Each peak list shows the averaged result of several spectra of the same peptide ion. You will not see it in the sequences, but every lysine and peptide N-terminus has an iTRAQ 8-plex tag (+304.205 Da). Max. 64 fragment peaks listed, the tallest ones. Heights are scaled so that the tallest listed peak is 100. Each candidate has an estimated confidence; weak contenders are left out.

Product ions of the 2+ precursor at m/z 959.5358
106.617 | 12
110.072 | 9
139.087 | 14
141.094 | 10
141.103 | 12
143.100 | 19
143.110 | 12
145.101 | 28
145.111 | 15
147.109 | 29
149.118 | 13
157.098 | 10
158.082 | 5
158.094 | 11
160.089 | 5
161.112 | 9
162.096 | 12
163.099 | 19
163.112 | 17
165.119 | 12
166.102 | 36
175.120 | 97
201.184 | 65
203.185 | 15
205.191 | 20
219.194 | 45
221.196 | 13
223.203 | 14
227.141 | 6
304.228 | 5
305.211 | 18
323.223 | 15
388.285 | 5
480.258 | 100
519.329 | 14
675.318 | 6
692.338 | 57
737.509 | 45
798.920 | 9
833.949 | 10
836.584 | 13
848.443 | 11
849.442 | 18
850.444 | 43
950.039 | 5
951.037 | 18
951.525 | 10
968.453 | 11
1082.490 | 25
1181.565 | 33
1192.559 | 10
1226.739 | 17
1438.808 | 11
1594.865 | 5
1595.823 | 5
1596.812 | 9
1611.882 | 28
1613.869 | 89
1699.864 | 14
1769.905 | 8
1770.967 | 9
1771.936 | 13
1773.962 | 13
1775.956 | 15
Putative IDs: {"KVNFEPDSAFR": "almost certain"}
Mods: only the fixed ones
Chemical formula: C73[13C]14H136N22[15N]2O24
Calculated mass: 1917.0570 Da
Explained intensity: 36%
Protein: Ribonuclease R (rnr, P21499)
Protein's organism: Escherichia coli
Order taken from the database: F4-E5, P6-D7, S8-F10
Marked peaks:
ion	m/z
y1-NH3+	158.094
y1+	175.120
cleaved tag	305.211
y4+	480.258
y6-NH3+	675.318
y6+	692.338
b1+	737.509
b2+	836.584
precursor-NH3++	951.037
precursor-NH3++ isotope	951.525
y8+	968.453
y9+	1082.490
y10+	1181.565
b5+	1226.739
b7+	1438.808

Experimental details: Sampled organism(s): Escherichia coli. MS2 fragmentation method: HCD.